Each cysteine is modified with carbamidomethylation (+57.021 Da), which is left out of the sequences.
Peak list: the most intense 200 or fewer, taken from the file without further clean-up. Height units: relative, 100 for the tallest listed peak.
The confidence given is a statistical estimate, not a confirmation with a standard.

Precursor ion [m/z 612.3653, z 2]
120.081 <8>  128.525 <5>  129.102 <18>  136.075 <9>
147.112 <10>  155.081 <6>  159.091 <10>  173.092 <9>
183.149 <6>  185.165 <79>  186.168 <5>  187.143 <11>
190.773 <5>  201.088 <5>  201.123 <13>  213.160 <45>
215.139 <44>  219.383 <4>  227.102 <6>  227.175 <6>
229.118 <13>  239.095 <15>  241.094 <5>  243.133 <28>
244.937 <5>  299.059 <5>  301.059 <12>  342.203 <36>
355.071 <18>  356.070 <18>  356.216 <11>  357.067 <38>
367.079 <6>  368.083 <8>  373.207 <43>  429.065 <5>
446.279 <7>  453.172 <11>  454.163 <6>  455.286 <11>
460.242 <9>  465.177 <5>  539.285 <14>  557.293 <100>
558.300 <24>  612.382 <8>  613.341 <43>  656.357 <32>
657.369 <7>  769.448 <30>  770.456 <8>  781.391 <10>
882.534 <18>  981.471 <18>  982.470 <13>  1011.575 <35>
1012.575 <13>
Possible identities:
- LVEILVPSPEK, 0.99
Modifications: none
Elemental formula: C57H98N12O17
Calculated mass: 1222.7173 Da
Precursor error: -1.0 ppm
Explained intensity: 66%
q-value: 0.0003
Assignments: 557.293 y5, 185.165 a2, 213.160 b2, 215.139 internal EI-CO, 373.207 y3, 342.203 b3, 1011.575 y9, 656.357 y6, 769.448 y7, 243.133 internal EI, 558.300 y5 iso1, 882.534 y8, 129.102 y1-H2O, 539.285 y5-H2O, 201.123 internal VE-CO, 1012.575 y9 iso1, 229.118 internal VE, 455.286 b4, 356.216 internal EIL, 147.112 y1, 460.242 y4, 770.456 y7 iso1, 227.175 internal IL, 227.102 internal PE, 186.168 a2 iso1

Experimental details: Peptides were produced with trypsin as the protease. These are HCD spectra acquired on Q Exactive HF.